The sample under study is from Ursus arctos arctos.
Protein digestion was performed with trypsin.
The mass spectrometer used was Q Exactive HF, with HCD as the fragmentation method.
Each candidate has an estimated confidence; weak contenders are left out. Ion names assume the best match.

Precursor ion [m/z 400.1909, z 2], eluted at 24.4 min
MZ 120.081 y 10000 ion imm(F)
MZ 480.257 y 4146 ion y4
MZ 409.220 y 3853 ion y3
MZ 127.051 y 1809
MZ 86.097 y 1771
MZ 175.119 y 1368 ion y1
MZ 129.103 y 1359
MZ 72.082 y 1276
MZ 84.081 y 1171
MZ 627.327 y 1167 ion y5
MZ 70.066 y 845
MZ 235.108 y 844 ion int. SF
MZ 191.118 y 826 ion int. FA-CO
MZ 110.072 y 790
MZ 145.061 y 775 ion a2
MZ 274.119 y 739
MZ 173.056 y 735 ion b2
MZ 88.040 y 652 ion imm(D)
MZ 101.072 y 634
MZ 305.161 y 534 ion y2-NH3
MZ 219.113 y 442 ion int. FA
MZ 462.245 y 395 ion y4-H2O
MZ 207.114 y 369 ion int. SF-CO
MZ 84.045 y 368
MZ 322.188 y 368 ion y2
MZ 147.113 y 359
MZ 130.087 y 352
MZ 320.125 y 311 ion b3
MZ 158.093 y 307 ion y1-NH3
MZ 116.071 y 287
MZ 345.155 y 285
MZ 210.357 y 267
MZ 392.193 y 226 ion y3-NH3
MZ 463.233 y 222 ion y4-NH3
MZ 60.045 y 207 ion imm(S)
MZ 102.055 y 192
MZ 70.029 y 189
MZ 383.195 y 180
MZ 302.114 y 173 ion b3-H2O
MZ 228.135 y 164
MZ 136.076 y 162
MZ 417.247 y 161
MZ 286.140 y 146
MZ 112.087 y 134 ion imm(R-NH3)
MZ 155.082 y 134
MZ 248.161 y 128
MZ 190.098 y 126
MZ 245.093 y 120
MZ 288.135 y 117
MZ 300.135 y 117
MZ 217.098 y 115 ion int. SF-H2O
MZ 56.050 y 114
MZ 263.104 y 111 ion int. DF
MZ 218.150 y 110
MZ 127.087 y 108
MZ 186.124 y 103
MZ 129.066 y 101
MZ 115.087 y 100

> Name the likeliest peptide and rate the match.
GDFASFR
Certainty: high

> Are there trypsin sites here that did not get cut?
It has none.